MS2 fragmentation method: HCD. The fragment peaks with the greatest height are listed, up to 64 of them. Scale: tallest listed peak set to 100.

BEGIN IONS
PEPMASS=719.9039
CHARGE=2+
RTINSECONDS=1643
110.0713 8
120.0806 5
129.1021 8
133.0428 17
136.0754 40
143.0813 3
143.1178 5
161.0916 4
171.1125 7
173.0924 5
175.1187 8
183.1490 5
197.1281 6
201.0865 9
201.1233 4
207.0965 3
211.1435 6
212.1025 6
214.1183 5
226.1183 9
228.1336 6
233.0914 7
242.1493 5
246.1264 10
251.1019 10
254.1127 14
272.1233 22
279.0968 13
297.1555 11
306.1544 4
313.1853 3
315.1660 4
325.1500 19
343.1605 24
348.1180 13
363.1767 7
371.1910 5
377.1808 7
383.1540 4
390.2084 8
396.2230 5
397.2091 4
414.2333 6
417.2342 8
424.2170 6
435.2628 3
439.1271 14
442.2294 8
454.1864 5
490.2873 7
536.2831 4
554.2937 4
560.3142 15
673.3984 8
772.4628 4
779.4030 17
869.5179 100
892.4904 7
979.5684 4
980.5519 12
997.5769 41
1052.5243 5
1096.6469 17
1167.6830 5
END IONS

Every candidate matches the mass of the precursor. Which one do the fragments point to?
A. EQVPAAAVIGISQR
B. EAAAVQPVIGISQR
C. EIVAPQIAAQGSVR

Answer: B, EAAAVQPVIGISQR.

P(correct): 0.99
Ion assignments: {"internal AA": 143.08, "internal AV-CO": 143.12, "internal AV": 171.11, "a2": 173.09, "y1": 175.12, "internal PV": 197.13, "b2": 201.09, "internal IS": 201.12, "internal AAA": 214.12, "internal QP": 226.12, "internal VQ": 228.13, "internal AAV": 242.15, "b3-H2O": 254.11, "b3": 272.12, "internal AAAV": 313.19, "a4": 315.17, "b4-H2O": 325.15, "b4": 343.16, "y3": 390.21, "internal AVQP": 396.22, "a5": 414.23, "b5-H2O": 424.22, "y8++": 435.26, "b5": 442.23, "y9-H2O++": 490.29, "y5": 560.31, "y6": 673.40, "y7": 772.46, "y8": 869.52, "y9-H2O": 979.57, "y9-NH3": 980.55, "y9": 997.58, "y10": 1096.65, "y11": 1167.68}